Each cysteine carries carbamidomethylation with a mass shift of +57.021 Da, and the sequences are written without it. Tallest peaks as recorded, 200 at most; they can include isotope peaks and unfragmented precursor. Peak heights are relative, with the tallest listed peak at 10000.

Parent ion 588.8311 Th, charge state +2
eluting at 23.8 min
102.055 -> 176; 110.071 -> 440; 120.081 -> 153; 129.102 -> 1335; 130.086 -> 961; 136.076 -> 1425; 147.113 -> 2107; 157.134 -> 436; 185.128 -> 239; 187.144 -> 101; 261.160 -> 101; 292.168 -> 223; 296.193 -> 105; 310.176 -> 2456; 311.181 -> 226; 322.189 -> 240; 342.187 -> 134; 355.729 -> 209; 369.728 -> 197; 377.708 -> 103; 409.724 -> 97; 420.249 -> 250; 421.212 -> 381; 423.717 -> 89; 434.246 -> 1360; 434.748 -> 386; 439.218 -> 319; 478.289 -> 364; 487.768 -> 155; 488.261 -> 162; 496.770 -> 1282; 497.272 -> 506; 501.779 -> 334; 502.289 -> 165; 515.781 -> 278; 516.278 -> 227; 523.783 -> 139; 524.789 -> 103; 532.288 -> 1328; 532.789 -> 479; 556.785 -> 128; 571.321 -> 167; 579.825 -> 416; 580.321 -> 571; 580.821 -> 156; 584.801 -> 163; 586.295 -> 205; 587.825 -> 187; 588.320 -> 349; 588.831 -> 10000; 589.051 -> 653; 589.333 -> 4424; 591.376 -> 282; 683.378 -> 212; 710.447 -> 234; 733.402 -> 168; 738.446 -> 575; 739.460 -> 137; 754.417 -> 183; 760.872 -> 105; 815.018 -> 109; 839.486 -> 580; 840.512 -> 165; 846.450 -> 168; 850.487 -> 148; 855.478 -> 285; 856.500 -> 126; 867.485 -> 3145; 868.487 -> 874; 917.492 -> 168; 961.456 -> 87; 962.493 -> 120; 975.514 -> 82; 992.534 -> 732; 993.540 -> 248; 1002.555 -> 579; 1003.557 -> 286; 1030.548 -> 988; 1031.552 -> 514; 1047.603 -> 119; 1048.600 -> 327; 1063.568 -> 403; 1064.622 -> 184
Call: LAHRLFEYK 0.99
Modifications: none
Precursor error: +2.1 ppm
Bond coverage: 8 of 8
Organism: Homo sapiens
Measured neutral mass: 1175.648 Da
Stretches of unproven order: none
Peak assignments: precursor²⁺ = 588.831, precursor²⁺ isotope = 589.333, b7 = 867.485, y2 = 310.176, y1 = 147.113, imm. Y = 136.076, b7²⁺ = 434.246, y1-H2O = 129.102, y8²⁺ = 532.288, y7²⁺ = 496.770, b8 = 1030.548, y1-NH3 = 130.086, b7 isotope = 868.487, y7 = 992.534, a7 = 839.486, a8 = 1002.555, b6 = 738.446, precursor-NH3²⁺ = 580.321, b8 isotope = 1031.552, y7²⁺ isotope = 497.272, y8²⁺ isotope = 532.789, imm. H = 110.071, a2 = 157.134, precursor-H2O²⁺ = 579.825, y8 = 1063.568, b7²⁺ isotope = 434.748, y3-H2O = 421.212, b4 = 478.289, y3 = 439.218, a8 isotope = 1003.557, y6 = 855.478, b5 = 591.376, b8²⁺ = 515.781, y7 isotope = 993.540, b3 = 322.189, b2 = 185.128, a6 = 710.447, b8²⁺ isotope = 516.278, y2 isotope = 311.181, y2-H2O = 292.168, b6²⁺ = 369.728, imm. E = 102.055, y7-NH3²⁺ = 488.261, precursor-NH3²⁺ isotope = 580.821, y7-H2O²⁺ = 487.768, imm. F = 120.081, b5²⁺ = 296.193, internal LF = 261.160, y7-NH3 = 975.514

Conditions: Sample source (organism): Homo sapiens. Proteolysis: trypsin. Fragmentation method: HCD.